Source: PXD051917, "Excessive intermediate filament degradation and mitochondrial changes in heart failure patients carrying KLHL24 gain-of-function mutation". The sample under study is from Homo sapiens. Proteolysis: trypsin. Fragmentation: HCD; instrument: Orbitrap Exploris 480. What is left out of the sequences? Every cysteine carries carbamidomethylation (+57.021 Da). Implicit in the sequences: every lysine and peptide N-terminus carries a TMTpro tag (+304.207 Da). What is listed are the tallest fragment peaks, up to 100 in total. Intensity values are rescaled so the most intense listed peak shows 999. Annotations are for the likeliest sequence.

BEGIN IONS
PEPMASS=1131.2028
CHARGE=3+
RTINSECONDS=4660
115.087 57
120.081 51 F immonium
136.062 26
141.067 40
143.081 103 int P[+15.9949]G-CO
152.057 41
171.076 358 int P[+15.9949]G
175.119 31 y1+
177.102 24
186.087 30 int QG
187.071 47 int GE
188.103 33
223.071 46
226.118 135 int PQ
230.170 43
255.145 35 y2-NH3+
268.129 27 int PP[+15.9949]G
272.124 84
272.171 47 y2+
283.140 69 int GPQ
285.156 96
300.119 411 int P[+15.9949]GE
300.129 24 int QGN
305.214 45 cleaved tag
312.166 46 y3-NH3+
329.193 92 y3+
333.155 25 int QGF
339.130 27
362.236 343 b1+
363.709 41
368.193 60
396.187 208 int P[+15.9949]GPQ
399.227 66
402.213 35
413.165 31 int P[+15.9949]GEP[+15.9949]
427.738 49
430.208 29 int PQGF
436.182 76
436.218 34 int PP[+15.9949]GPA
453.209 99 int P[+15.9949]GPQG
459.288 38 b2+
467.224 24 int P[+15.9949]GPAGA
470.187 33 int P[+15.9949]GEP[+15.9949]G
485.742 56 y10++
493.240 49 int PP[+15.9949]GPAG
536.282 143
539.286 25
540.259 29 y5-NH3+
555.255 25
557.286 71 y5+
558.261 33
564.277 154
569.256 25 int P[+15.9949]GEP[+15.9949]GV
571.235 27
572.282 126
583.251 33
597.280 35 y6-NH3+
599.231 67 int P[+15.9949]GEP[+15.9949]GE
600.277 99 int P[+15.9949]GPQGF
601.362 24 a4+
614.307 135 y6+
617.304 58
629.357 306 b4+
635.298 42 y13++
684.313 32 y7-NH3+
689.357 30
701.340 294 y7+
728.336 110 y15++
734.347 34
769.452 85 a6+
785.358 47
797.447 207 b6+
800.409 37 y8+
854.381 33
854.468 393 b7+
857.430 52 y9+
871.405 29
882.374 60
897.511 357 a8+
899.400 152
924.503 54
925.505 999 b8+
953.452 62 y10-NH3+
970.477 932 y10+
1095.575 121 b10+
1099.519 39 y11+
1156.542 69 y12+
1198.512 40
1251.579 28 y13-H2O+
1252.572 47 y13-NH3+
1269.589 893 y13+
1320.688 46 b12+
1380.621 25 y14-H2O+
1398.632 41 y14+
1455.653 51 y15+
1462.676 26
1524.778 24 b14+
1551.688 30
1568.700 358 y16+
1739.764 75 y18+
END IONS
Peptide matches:
1) GPP[+15.9949]GPAGAP[+15.9949]GPQGFQGNP[+15.9949]GEP[+15.9949]GEP[+15.9949]GVSGPMGPR, probability 70%
2) another sequence or form, probability 30%
Precursor neutral mass: 3390.587 Da